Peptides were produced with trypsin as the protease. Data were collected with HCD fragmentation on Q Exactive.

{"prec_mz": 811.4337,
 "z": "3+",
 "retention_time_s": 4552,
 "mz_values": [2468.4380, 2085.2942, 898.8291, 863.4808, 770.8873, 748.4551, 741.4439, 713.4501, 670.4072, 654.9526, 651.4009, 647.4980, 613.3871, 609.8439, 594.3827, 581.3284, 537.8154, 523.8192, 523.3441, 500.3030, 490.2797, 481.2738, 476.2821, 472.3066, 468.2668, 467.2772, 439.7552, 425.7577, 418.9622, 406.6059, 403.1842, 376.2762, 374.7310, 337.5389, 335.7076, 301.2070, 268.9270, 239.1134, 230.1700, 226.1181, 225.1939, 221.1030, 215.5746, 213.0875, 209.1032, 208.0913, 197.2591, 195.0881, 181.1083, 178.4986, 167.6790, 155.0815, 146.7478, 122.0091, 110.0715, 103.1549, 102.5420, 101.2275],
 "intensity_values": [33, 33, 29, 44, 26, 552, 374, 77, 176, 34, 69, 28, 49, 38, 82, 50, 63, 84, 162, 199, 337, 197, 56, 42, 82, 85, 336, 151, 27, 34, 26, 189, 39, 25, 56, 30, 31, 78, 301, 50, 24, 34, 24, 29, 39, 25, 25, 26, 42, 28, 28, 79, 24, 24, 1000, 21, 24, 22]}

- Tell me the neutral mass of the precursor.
  M = (m/z − 1.00728) × 3 = 2431.279 Da.

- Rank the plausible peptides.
  [TMT6plex]-AAQIGAHTLSGAC[Methylthio]LDPGAFK[TMT6plex]
Match probability: 99%
Other candidates: none close

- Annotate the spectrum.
  376.2762: y1; 523.3441: y2; 594.3827: y3; 651.4009: y4; 748.4551: y5; 374.7310: y5++; 863.4808: y6; 301.2070: b1; 500.3030: b3; 613.3871: b4; 670.4072: b5; 741.4439: b6; 439.7552: b7++; 490.2797: b8++; 481.2738: b8-H2O++; 537.8154: b9-H2O++; 581.3284: b10-H2O++; 609.8439: b11-H2O++; 472.3066: a3; 713.4501: a6; 155.0815: int PG; 181.1083: int AH-CO; 209.1032: int AH; 213.0875: int DP; 221.1030: int HT-H2O; 226.1181: int PGA; 239.1134: int HT; 110.0715: immonium H; 230.1700: cleaved tag